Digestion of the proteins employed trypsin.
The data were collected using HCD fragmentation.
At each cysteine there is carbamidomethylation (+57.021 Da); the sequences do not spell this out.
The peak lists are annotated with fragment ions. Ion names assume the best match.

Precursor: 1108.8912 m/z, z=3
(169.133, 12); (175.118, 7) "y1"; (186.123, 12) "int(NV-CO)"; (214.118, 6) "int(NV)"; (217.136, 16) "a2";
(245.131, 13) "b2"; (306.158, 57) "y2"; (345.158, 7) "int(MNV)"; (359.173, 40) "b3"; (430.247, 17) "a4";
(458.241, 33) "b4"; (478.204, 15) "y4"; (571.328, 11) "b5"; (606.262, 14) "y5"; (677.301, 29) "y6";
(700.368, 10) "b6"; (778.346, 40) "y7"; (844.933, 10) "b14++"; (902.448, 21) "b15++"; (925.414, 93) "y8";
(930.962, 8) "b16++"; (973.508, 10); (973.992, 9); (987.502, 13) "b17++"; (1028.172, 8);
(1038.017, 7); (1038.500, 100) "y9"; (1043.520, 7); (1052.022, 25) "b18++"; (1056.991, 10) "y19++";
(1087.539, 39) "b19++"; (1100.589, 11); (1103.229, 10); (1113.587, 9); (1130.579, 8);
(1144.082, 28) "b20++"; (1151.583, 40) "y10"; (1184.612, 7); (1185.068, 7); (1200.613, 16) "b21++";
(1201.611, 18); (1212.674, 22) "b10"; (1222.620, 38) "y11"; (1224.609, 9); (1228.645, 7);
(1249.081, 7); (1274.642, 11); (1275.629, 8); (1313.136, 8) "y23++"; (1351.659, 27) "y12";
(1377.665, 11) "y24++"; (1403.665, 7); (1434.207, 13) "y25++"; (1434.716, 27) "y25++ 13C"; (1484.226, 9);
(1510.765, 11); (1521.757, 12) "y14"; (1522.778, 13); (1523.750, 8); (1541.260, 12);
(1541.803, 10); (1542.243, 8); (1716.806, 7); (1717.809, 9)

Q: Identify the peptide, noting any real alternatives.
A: LMNVIEKERVPYTDDGLEAIIFTAQGDMR
Conf.: almost certain

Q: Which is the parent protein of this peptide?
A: Replication factor C subunit 2 (RFC2, P35250), residues 202 to 230.

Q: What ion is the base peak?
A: m/z 1038.500 = y9; the last 9 residues (IFTAQGDMR), charge 1+.

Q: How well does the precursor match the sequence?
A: Theory gives m/z 1108.8916; the error is then -0.4 ppm.

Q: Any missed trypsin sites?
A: The chain stayed uncut after K7 and R9, which makes 2.